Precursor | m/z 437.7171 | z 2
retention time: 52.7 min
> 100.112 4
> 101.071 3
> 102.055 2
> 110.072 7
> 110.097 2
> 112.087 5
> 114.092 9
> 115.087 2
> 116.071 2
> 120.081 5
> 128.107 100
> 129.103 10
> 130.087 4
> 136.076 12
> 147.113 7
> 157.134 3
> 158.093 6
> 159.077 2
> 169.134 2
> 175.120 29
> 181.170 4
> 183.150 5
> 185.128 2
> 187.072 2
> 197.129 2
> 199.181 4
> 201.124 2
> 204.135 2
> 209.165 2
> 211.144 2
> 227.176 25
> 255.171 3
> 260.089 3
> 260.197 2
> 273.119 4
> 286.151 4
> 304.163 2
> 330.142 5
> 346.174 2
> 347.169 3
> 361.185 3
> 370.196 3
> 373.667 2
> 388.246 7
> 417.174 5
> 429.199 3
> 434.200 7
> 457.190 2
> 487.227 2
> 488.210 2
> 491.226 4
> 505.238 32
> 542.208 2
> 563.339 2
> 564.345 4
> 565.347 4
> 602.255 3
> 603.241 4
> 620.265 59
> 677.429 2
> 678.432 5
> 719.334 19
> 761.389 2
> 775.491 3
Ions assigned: 175.120 is y1+; 347.169 is y3+; 434.200 is y4+; 505.238 is y5+; 620.265 is y6+; 719.334 is y7+; 255.171 is b2+; 370.196 is b3+; 158.093 is y1-NH3+; 273.119 is y2-NH3+; 330.142 is y3-NH3+; 417.174 is y4-NH3+; 487.227 is y5-H2O+; 488.210 is y5-NH3+; 602.255 is y6-H2O+; 603.241 is y6-NH3+; 128.107 is a1+; 227.176 is a2+; 159.077 is int(AS); 187.072 is int(DA); 260.089 is int(SGD); 112.087 is imm. R-NH3
Ranking:
1. [Acetyl]-IVDASGDR	good
Monoisotopic mass: 873.4192 Da
Explained intensity: 67%
Cleavages seen: 6 of 7
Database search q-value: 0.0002
Neutral mass: 873.420 Da
Order taken from the database: G6-D7

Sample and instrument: Species of origin: Bombyx mori. Conditions of this sample: material: whole animal; time: pupa, day 3 post-pupation; stage: pupa. Digestion enzyme: trypsin. Fragment spectra were generated by HCD and measured on Orbitrap Exploris 480.